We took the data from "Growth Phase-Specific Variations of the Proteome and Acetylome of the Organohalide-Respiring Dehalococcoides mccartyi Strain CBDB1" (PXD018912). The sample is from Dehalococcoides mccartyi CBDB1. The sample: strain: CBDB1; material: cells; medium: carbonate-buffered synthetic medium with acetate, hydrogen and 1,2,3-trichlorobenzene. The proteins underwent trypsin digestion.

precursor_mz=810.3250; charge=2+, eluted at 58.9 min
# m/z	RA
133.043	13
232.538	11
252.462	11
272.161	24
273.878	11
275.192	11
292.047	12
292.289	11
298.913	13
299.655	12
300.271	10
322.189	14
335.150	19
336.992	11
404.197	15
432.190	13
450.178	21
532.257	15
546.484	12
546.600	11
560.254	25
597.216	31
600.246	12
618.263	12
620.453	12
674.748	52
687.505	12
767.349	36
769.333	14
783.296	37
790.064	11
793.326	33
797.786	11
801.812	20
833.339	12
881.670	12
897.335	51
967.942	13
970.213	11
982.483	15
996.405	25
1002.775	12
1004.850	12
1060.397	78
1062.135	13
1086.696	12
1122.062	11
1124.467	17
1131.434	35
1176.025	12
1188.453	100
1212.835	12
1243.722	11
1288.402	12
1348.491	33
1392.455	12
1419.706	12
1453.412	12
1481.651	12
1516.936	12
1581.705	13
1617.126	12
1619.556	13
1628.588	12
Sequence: TGLC[Carbamidomethyl]GAYNWM[Oxidation]DC[Carbamidomethyl]R
ID confidence: 0.99
Modifications: carbamidomethylation on C4, oxidation on M10 and carbamidomethylation on C12 | Molecular formula: C66H98N20O22S3 | Calculated monoisotopic mass: 1618.6327 Da | Error: +1.7 ppm | Share of listed intensity explained: 51% | Backbone bonds with an ion: 9 of 12 | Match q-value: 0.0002 | Source protein: CO-methylating acetyl-CoA synthase (codH, A0A916KM69) | Stretches of unproven order: T1-L3, C12-R13
Explained peaks:
y9 1188.453
y7 1060.397
y10²⁺ 674.748
y6 897.335
y5 783.296
y8 1131.434
y10 1348.491
y4 597.216
y7-CH4SO 996.405
b6 560.254
b3 272.161
y3 450.178
prec-NH3²⁺ 801.812
y2 335.150
a4 404.197
a6 532.257
b4 432.190
immonium C(cam) 133.043
y6-CH4SO 833.339